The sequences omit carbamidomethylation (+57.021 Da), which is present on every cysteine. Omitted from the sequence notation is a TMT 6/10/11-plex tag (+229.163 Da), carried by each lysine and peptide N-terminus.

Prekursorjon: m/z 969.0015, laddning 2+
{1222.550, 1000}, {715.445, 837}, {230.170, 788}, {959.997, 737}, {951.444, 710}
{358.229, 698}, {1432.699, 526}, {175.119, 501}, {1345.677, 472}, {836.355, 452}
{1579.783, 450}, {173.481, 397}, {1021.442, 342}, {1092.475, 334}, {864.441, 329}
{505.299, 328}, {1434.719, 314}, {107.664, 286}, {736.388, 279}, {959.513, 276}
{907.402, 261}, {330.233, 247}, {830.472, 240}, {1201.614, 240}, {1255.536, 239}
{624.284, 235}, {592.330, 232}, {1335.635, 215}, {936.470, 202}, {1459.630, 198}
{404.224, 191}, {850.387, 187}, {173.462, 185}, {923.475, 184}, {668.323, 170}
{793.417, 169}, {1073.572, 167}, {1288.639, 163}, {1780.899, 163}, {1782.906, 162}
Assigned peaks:
175.119 y(1) +R
404.224 y(4) +ASA
715.445 y(7) +IVV
830.472 y(8) +D
959.513 y(9) +E
1073.572 y(10) +N
1201.614 y(12) +GA
1288.639 y(13) +S
1345.677 y(14) +G
1432.699 y(15) +S
1579.783 y(16) +F
358.229 b(1) +Q
505.299 b(2) +F
592.330 b(3) +S
736.388 b(5) +GS
793.417 b(6) +G
864.441 b(7) +A
1222.550 b(10) +NED
1335.635 b(11) +I
1434.719 b(12) +V
330.233 a(1)
959.997 p-H2O(2+)
230.170 intact tag
Candidate sequences:
1. QFSGSGANEDIVVASAR	very strong, 99%
Elemental formula: C79[13C]4H134N23[15N]O29; Calculated monoisotopic mass: 1935.9853 Da; Precursor error: +1.6 ppm; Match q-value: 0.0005; Source protein: 2-isopropylmalate synthase (CHLRE_06g258733v5, A0A2K3DMI3); Residues: 615-631; Taxon: Chlamydomonas reinhardtii; Neutral mass: 1935.988 Da

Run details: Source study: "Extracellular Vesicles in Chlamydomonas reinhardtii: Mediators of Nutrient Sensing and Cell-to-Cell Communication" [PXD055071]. Organism of origin: Chlamydomonas reinhardtii. Recorded for this sample: material: extracellular vesicles from culture medium. For digestion, trypsin was used. Run on Orbitrap Fusion, fragmented with HCD.